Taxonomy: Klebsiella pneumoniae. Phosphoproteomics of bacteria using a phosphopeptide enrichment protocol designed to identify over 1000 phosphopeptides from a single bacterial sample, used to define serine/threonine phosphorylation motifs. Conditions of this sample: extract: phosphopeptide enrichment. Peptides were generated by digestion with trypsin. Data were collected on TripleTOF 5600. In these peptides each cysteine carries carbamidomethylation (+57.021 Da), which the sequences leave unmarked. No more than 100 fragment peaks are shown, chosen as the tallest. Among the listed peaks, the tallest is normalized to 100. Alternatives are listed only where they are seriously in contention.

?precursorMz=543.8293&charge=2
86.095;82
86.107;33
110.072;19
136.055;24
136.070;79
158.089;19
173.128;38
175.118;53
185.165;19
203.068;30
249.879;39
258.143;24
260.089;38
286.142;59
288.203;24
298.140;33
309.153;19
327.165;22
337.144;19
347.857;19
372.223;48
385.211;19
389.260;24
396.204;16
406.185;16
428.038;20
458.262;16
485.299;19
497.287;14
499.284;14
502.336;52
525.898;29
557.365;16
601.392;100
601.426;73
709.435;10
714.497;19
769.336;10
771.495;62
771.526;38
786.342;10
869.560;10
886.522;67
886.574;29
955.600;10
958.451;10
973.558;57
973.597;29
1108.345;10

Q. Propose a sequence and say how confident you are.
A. LSDGIVLTLR, very strong

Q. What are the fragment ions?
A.
| m/z | ion |
|---|---|
| 175.118 | y1 |
| 288.203 | y2 |
| 502.336 | y4 |
| 601.392 | y5 |
| 714.497 | y6 |
| 771.495 | y7 |
| 886.522 | y8 |
| 973.558 | y9 |
| 158.089 | y1-17 |
| 372.223 | y3-17 |
| 485.299 | y4-17 |
| 298.140 | b3-18 |
| 173.128 | a2 |
| 260.089 | int(SDG) |
| 86.095 | Imm-L/I |

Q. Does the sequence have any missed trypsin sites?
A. Zero.

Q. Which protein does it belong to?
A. Conserved hypothetical signal peptide protein (NCTC204_06892, A0A2X1Q645), residues 8 to 17; it is shared, with other genes numbering 3.

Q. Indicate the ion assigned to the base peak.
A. Ion: y5. m/z: 601.392. Corresponds to the last 5 residues (VLTLR), charge 1+.